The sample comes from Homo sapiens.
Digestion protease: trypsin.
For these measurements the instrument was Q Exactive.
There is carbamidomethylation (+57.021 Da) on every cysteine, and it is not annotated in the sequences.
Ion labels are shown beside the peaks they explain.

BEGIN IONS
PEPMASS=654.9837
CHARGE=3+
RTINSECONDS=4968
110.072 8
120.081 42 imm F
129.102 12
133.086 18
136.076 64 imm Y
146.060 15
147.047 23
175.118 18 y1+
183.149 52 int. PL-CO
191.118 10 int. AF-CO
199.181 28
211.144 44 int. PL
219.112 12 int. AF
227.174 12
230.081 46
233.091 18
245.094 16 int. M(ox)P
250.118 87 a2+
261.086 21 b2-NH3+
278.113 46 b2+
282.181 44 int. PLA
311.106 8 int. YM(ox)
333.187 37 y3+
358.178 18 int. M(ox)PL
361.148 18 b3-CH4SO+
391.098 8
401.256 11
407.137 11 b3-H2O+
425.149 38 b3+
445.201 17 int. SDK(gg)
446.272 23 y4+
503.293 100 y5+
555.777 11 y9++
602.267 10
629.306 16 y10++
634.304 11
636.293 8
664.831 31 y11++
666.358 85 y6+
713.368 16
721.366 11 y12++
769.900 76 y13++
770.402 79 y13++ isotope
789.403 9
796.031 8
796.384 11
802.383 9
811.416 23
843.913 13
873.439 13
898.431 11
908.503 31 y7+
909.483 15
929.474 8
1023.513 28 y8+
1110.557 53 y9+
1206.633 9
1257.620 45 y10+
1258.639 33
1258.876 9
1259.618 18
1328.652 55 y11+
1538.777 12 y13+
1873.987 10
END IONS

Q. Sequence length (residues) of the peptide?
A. 16 residues long.

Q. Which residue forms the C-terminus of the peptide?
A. Arginine, i.e. R.

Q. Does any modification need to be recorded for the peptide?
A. Yes, it has oxidation on M3 and a diglycine remnant of ubiquitin on K10.

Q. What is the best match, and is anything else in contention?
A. NYM(ox)PLAFSDK(gg)YGLGTR
Confidence: 99%

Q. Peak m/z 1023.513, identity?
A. The ion at m/z 1023.513 is y8+, corresponding to the last 8 residues (DKYGLGTR), charge 1+.